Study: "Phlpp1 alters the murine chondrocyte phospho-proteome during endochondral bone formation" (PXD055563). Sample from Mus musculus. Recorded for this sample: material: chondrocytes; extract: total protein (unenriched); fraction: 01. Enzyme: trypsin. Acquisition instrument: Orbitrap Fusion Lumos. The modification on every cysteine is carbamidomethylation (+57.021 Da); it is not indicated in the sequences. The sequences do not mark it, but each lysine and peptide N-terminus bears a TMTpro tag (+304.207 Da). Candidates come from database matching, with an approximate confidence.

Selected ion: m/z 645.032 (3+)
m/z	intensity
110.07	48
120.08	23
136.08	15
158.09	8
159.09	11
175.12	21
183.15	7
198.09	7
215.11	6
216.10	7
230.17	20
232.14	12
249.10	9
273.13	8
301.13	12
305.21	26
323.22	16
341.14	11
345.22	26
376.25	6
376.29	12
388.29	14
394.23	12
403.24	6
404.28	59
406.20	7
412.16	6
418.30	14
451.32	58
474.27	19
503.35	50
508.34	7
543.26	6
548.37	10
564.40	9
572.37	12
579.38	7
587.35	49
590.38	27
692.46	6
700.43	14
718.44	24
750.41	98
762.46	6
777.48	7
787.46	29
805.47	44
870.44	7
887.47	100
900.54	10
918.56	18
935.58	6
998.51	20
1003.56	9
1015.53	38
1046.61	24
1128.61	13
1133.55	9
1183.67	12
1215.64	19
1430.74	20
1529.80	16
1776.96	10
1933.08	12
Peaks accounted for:
887.47: y7
750.41: y6
404.28: b1
503.35: b2
587.35: y5
110.07: H immonium
805.47: b5
1015.53: y8
787.46: b5-H2O
590.38: b3
345.22: y3
305.21: intact tag
1046.61: b7
718.44: b4
175.12: y1
1430.74: y12
998.51: y8-NH3
474.27: y4
1215.64: y10
918.56: b6
1529.80: y13
136.08: Y immonium
700.43: b4-H2O
1128.61: y9
1933.08: parent
572.37: b3-H2O
301.13: int. HY
376.29: a1
1183.67: b8
232.14: y2
900.54: b6-H2O
158.09: y1-NH3
273.13: int. HY-CO
198.09: int. SQ-H2O
216.10: int. SQ
870.44: y7-NH3
406.20: int. YLE
777.48: a5
215.11: y2-NH3
543.26: int. HYLE
Call: VVSQSLQHYLELGR
P(correct): 99%
Calculated mass: 1932.0754 Da
Observed mass: 1932.074 Da